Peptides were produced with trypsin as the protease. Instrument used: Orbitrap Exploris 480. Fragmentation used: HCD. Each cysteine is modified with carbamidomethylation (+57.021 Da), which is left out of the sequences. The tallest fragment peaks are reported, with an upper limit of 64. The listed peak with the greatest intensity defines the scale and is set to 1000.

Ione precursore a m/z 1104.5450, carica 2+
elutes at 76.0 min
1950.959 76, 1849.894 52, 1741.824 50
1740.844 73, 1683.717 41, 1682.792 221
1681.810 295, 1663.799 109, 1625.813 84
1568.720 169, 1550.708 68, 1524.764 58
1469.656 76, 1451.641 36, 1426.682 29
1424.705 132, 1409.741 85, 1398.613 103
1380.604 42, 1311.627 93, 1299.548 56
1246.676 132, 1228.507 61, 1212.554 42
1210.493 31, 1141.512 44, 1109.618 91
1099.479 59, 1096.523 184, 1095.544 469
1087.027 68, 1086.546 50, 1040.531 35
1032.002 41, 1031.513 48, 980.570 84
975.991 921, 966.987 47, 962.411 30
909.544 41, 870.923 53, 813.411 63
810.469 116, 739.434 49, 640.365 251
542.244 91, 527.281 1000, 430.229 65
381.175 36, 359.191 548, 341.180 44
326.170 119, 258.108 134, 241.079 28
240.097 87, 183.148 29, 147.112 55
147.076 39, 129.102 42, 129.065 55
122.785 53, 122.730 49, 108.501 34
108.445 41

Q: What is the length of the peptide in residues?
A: It has 20 residues.

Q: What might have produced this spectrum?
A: EQPLDTDYHEAVAVIPAPDK (high)

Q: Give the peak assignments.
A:
y1-H2O	129.102
y1	147.112
b2-H2O	240.097
b2-NH3	241.079
b2	258.108
int. PLD	326.170
y3-H2O	341.180
y3	359.191
int. PAPD	381.175
y4	430.229
y5	527.281
int. PLDTD	542.244
y6	640.365
y7	739.434
y8	810.469
y15^2	813.411
y16^2	870.923
y9	909.544
b8	962.411
y18-H2O^2	966.987
y18^2	975.991
y10	980.570
y19-NH3^2	1031.513
precursor-H2O^2	1095.544
y11	1109.618
b10-H2O	1210.493
b10	1228.507
y12	1246.676
b11	1299.548
b12-H2O	1380.604
b12	1398.613
y13	1409.741
b13-H2O	1451.641
b13	1469.656
y14	1524.764
b14-H2O	1550.708
b14	1568.720
y15	1625.813
b15-H2O	1663.799
b15	1681.810
y16	1740.844
b17	1849.894

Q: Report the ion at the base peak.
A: The annotation at m/z 527.281 is y5, which stands for the last 5 residues (PAPDK), charge 1+.

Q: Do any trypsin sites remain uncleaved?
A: Missed cleavages: none.

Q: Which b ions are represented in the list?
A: b2, b8, b10, b11, b12, b13, b14, b15 and b17.

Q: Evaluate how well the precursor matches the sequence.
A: The theoretical m/z is 1104.5446, which gives an error of +0.4 ppm.